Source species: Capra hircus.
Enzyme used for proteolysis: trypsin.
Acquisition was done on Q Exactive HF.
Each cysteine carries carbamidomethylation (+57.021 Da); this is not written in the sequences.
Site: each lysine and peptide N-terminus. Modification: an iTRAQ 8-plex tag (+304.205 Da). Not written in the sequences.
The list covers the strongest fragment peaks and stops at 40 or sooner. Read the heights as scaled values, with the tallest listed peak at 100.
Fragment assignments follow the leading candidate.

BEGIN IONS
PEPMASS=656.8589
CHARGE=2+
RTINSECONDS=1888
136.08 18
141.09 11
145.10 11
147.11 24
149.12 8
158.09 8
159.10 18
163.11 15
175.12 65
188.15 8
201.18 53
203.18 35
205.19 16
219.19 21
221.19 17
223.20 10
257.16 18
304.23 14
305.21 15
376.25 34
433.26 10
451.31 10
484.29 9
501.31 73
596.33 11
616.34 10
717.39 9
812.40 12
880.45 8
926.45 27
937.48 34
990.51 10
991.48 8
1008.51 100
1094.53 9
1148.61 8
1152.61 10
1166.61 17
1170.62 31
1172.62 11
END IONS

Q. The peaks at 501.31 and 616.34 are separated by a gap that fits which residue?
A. Spacing 115.03 -> aspartate (D), residue mass 115.03.

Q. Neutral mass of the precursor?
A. From (m/z − 1.00728) × 2 we get 1311.703 Da.

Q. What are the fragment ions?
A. {"175.12": "y1", "501.31": "y4", "616.34": "y5", "717.39": "y6", "880.45": "y7", "937.48": "y8", "376.25": "b1", "433.26": "b2", "596.33": "b3", "812.40": "b5", "926.45": "b6", "158.09": "y1-17", "257.16": "y2-17", "484.29": "y4-17", "136.08": "immonium Y"}

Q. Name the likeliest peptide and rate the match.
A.
1. AGYTDNLVR | 0.99

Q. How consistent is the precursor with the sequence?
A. Using the theoretical m/z of 656.8618, one obtains an error of -4.4 ppm.

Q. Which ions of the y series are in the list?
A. y1, y4, y5, y6, y7 and y8.

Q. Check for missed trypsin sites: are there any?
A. Missed cleavages: none.